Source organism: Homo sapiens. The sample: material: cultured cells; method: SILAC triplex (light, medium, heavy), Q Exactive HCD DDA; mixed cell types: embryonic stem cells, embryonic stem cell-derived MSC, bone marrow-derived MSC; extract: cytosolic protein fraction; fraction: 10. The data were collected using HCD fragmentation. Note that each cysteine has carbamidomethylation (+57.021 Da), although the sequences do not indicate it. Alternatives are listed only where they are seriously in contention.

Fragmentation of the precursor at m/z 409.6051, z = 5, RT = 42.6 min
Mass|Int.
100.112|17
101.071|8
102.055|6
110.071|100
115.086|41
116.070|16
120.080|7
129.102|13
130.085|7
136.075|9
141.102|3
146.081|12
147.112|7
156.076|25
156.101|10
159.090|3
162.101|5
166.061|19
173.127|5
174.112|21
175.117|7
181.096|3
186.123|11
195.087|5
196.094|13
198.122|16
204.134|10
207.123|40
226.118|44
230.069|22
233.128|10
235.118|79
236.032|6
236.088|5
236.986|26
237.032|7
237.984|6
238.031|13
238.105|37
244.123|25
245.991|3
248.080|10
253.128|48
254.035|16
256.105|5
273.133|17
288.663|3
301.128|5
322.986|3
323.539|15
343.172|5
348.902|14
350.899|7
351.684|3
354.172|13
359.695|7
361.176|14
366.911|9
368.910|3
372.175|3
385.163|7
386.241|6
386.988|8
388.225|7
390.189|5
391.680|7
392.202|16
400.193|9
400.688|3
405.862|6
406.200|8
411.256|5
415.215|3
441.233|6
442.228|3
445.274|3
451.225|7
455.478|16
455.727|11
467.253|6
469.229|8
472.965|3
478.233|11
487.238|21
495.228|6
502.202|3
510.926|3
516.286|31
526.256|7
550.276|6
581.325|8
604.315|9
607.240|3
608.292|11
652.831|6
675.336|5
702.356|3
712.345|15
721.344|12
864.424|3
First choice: PQPQQLHPYPHPHPHPH [99%]
Modified residues: none | Elemental formula: C95H130N30O22 | Precursor mass error: -4.1 ppm | Source protein: Pleckstrin homology-like domain family A member 1 (PHLDA1, Q8WV24) | Protein positions: 343-359 | Protein's organism: Homo sapiens | Precursor neutral mass: 2042.989 Da | Residues whose order the peaks leave open: P1-Q2, P3-Q4, Q5-H7, P8-Y9, P10-H11, P12-H13
Peak identities: 156.076 is y1 | 253.128 is y2 | 390.189 is y3 | 487.238 is y4 | 244.123 is y4++ | 721.344 is y6 | 361.176 is y6++ | 478.233 is y8++ | 608.292 is y10++ | 405.862 is y10+++ | 226.118 is b2 | 451.225 is b4 | 415.215 is b7++ | 235.118 is y2-H2O | 372.175 is y3-H2O | 469.229 is y4-H2O | 675.336 is b6-NH3 | 198.122 is a2 | 406.200 is parent-NH3^5 | 604.315 is int. PQQLH | 101.071 is imm(Q) | 110.071 is imm(H) | 136.075 is imm(Y)